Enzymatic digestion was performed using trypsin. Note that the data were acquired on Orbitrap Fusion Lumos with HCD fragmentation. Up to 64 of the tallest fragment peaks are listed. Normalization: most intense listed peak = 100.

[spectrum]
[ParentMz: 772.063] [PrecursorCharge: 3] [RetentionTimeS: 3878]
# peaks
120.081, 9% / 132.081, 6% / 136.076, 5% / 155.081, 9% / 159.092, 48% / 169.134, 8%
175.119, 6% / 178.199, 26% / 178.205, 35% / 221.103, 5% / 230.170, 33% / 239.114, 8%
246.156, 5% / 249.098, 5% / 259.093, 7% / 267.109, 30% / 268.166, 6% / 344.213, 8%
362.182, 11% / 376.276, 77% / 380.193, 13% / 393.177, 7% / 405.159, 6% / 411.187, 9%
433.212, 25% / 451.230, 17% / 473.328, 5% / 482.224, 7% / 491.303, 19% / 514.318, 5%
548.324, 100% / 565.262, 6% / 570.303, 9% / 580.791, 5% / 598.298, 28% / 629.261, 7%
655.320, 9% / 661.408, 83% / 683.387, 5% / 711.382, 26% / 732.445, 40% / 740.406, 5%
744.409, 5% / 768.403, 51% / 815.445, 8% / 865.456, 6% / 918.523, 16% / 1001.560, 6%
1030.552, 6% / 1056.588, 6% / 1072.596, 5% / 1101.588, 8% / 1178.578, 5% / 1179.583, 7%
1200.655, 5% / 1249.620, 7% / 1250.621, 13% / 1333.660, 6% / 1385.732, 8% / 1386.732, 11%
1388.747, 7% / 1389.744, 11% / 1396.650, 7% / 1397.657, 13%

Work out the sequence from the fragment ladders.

Precursor record: m/z 772.063 | charge 3+ | neutral mass 2313.167 Da.

y ladder from the C-terminus, baseline water + proton = 19.018:
y1 376.276: +357.258 = K(+229.16)
y2 491.303: +115.027 = D
y3 548.324: +57.021 = G
y4 661.408: +113.084 = L/I
y5 732.445: +71.037 = A
y6 918.523: +186.078 = W
Taking the last y ion from MH+ leaves 1395.65 = a stretch of undetermined residues

From a start of one proton (1.007), the b ions read from the N-terminal end:
b2 267.109: +266.102 = a gap consistent with E + H
b3 380.193: +113.084 = L/I
b4 451.230: +71.037 = A
b5 598.298: +147.068 = F
b6 711.382: +113.084 = L/I
b7 768.403: +57.021 = G
b8 865.456: +97.053 = P
b? 1178.578: +313.122 = a stretch of undetermined residues
b? 1249.620: +71.042 = A
b? 1396.650: +147.030 = M(+15.99)

Combined: [gap 266.102]LAFLGP[gap 313.122]AM(+15.99)WALGDK(+229.16). These steps give only the mass of each gap. Any L could be I.

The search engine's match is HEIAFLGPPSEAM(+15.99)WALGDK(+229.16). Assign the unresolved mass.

266.102 Da is HE, whose residues add up to 266.102.
313.122 Da is PSE, whose residues add up to 313.127.
The whole peptide comes to 2313.167 Da, against 2313.167 measured.

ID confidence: 0.99
Explained peaks: {"y3": 548.324, "y4": 661.408, "y1": 376.276, "b7": 768.403, "imm W": 159.092, "y5": 732.445, "whole tag": 230.170, "b2": 267.109, "b5": 598.298, "b6": 711.382, "y2": 491.303, "b4": 451.230, "y6": 918.523, "b3": 380.193, "b3-18": 362.182, "y11-64+i": 1386.732, "a5": 570.303, "internal GP": 155.081, "internal PPSE": 411.187, "imm F": 120.081, "y11-64": 1385.732, "a2": 239.114, "b13": 1396.650, "internal PPSEA": 482.224, "b12": 1249.620, "internal PPSEAM(+15.99)": 629.261, "b11+i": 1179.583, "internal LGP": 268.166, "internal AM(+15.99)W": 405.159, "y7-64": 1001.560, "b8": 865.456, "a6": 683.387, "y2^2": 246.156, "y8-64": 1072.596, "b2-18": 249.098, "b11-18^2": 580.791, "b11": 1178.578, "a7": 740.406}